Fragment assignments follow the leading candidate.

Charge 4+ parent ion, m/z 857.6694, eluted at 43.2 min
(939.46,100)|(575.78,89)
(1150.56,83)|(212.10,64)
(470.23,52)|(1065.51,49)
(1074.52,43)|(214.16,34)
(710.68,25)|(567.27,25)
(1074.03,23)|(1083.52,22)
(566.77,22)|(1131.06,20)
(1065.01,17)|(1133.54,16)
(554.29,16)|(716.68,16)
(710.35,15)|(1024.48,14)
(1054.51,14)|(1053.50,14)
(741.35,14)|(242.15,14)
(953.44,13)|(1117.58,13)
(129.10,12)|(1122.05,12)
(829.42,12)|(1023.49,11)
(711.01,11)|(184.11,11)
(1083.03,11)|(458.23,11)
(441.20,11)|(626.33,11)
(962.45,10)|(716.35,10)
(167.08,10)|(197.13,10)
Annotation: 626.33 is y(5) | 741.35 is y(6) | 939.46 is y(8) | 470.23 is y(8)²⁺ | 1053.50 is y(9) | 1150.56 is y(10) | 575.78 is y(10)²⁺ | 242.15 is b(2) | 458.23 is b(4) | 1083.03 is b(19)²⁺ | 129.10 is y(1)-H2O | 1133.54 is y(10)-NH3 | 566.77 is y(10)-H2O²⁺ | 567.27 is y(10)-NH3²⁺ | 441.20 is b(4)-NH3 | 554.29 is b(5)-NH3 | 1023.49 is b(18)-H2O²⁺ | 1131.06 is b(20)-NH3²⁺ | 214.16 is a(2) | 184.11 is internal PN-CO | 212.10 is internal PN | 1054.51 is y(9) 13C
Peptide: QITDLLDAAGMKYHVYDETIPNPTDENVHK, probability 90%
Modified residues: none | Monoisotopic mass: 3426.6402 Da | Share of listed intensity explained: 67% | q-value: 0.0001 | Measured neutral mass: 3426.648 Da | Stretches of unproven order: Q1-I2, T3-D4, L5-T19, P23-T24, E26-K30

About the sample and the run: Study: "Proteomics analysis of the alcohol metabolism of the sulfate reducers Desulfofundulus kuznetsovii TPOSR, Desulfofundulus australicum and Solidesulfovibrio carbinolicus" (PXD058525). Conditions of this sample: material: cells; genotype: wild type; treatment: electron donor: methanol; dose: 20 mM; medium: sulfate basal medium with cobalt and vitamin B12; time: mid-exponential phase. The digesting enzyme was trypsin. Tandem mass spectra were obtained on Orbitrap Exploris 480 by means of HCD fragmentation.